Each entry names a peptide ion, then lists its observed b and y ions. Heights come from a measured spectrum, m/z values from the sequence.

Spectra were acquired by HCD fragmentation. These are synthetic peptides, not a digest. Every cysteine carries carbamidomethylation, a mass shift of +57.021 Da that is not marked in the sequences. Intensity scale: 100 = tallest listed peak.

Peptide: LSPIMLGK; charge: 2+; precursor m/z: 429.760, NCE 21
201.123/21 (b2)
329.701/100 (y6^2)
373.217/5 (y7^2)
448.259/4 (y4)
561.343/2 (y5)
658.396/44 (y6)
745.428/6 (y7)

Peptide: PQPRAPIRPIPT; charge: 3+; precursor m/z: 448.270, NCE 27
120.066/4 (y1)
217.118/14 (y2)
226.119/13 (b2)
240.140/1 (b4^2)
397.250/2 (y7^2)
427.255/1 (y4)
458.777/2 (b8^2)
507.304/2 (b9^2)
559.346/100 (y10^2)
563.846/38 (b10^2)
623.375/26 (y11^2)
647.362/9 (b6)
793.493/1 (y7)

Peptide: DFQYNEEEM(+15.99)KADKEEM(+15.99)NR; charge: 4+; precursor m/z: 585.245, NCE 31
175.119/21 (y1)
263.103/89 (b2)
391.161/42 (b3)
411.692/21 (y6^2)
428.529/11 (y10^3)
436.197/16 (y3)
469.206/16 (y7^2)
504.724/32 (y8^2)
514.557/11 (y12^3)
557.571/11 (y13^3)
565.240/26 (y4)
568.772/16 (y9^2)
595.586/74 (y14^3)
642.290/37 (y10^2)
649.940/100 (y15^3)
692.626/16 (y16^3)
694.282/37 (y5)
706.811/37 (y11^2)
771.332/58 (y12^2)
822.377/26 (y6)
835.853/63 (y13^2)
892.875/68 (y14^2)
937.404/16 (y7)
1008.441/16 (y8)

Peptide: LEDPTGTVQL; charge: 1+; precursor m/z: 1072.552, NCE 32
243.134/36 (b2)
260.160/38 (y2)
358.161/52 (b3)
359.229/10 (y3)
455.214/6 (b4)
460.277/2 (y4)
517.298/6 (y5)
556.261/13 (b5)
613.283/28 (b6)
618.346/3 (y6)
714.330/100 (b7)
715.398/87 (y7)
813.399/80 (b8)
830.425/17 (y8)
941.457/18 (b9)

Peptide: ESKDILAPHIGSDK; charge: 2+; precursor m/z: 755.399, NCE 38
147.113/14 (y1)
262.140/8 (y2)
345.177/5 (b3)
349.172/7 (y3)
406.193/40 (y4)
460.204/25 (b4)
519.277/58 (y5)
573.288/10 (b5)
647.362/9 (y12^2)
656.336/37 (y6)
753.389/100 (y7)
824.426/32 (y8)
937.510/31 (y9)
1050.594/16 (y10)
1165.621/16 (y11)

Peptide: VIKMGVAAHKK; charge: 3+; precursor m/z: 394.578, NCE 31
147.113/17 (y1)
206.637/6 (y3^2)
213.160/16 (b2)
242.156/6 (y4^2)
275.208/24 (y2)
277.674/13 (y5^2)
327.208/5 (y6^2)
341.255/2 (b3)
355.719/8 (y7^2)
412.267/20 (y3)
421.239/30 (y8^2)
472.295/3 (b4)
483.304/27 (y4)
485.287/100 (y9^2)
529.317/10 (b5)
541.829/31 (y10^2)
554.341/44 (y5)
628.385/5 (b6)
653.409/6 (y6)
699.422/3 (b7)
710.431/50 (y7)
841.471/60 (y8)
969.566/2 (y9)

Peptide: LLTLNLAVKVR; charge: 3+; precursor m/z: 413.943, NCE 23
175.119/1 (y1)
227.175/12 (b2)
400.261/7 (y7^2)
402.282/2 (y3)
456.803/8 (y8^2)
501.351/3 (y4)
507.327/100 (y9^2)
563.869/21 (y10^2)
572.388/5 (y5)
685.472/2 (y6)
799.515/5 (y7)

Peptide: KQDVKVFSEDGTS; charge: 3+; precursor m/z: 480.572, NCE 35
106.050/100 (y1)
207.098/7 (y2)
257.161/8 (b2)
349.713/6 (b6^2)
372.188/20 (b3)
423.248/5 (b7^2)
466.764/3 (b8^2)
471.256/24 (b4)
485.230/2 (y9^2)
531.285/7 (b9^2)
588.798/7 (b10^2)
599.351/16 (b5)
617.309/5 (b11^2)
698.420/7 (b6)
845.488/5 (b7)
1061.563/1 (b9)

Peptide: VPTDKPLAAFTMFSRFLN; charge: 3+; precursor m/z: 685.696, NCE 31
133.061/32 (y1)
197.128/13 (b2)
246.145/6 (y2)
298.176/3 (b3)
376.221/2 (b7^2)
392.211/5 (y6^2)
393.213/3 (y3)
411.740/5 (b8^2)
413.203/5 (b4)
447.258/11 (b9^2)
520.792/8 (b10^2)
541.298/10 (b5)
549.314/13 (y4)
571.316/12 (b11^2)
636.346/50 (y5)
636.836/3 (b12^2)
638.351/3 (b6)
751.435/4 (b7)
757.895/1 (y13^2)
783.415/100 (y6)
821.942/2 (y14^2)
822.472/12 (b8)
831.937/8 (b15^2)
893.509/23 (b9)
905.471/12 (b16^2)
914.455/53 (y7)
929.980/7 (y16^2)
962.013/11 (b17^2)
978.506/9 (y17^2)
1015.503/41 (y8)
1040.578/10 (b10)
1141.625/8 (b11)
1162.571/9 (y9)
1233.609/5 (y10)
1272.666/3 (b12)
1304.646/2 (y11)
1514.782/3 (y13)

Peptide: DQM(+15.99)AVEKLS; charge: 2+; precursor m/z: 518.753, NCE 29
106.050/20 (y1)
219.134/27 (y2)
244.093/100 (b2)
347.229/38 (y3)
391.128/55 (b3)
397.210/22 (y7^2)
409.689/18 (b7^2)
461.239/10 (y8^2)
462.165/47 (b4)
466.231/18 (b8^2)
476.271/48 (y4)
561.234/48 (b5)
575.340/30 (y5)
646.377/59 (y6)
690.276/45 (b6)
793.412/70 (y7)
818.371/19 (b7)
931.455/18 (b8)

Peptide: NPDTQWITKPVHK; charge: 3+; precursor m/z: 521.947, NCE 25
147.113/16 (y1)
212.103/19 (b2)
284.172/6 (y2)
304.698/6 (y5^2)
327.130/6 (b3)
355.221/16 (y6^2)
411.763/23 (y7^2)
428.178/6 (b4)
480.293/35 (y4)
504.803/48 (y8^2)
556.236/6 (b5)
568.832/16 (y9^2)
608.388/3 (y5)
619.356/48 (y10^2)
676.870/100 (y11^2)
709.436/16 (y6)
725.396/45 (y12^2)
742.315/13 (b6)
822.520/6 (y7)
855.400/3 (b7)

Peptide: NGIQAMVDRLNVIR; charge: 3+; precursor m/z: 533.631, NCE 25
172.072/12 (b2)
285.156/19 (b3)
385.753/3 (y6^2)
443.267/3 (y7^2)
492.801/7 (y8^2)
558.321/16 (y9^2)
593.840/39 (y10^2)
657.869/100 (y11^2)
714.411/10 (y12^2)
742.922/10 (y13^2)

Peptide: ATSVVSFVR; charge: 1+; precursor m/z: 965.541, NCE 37
173.092/13 (b2)
175.119/100 (y1)
260.124/24 (b3)
274.187/19 (y2)
359.193/45 (b4)
421.256/12 (y3)
458.261/8 (b5)
508.288/19 (y4)
545.293/6 (b6)
607.356/7 (y5)
706.425/9 (y6)
793.457/7 (y7)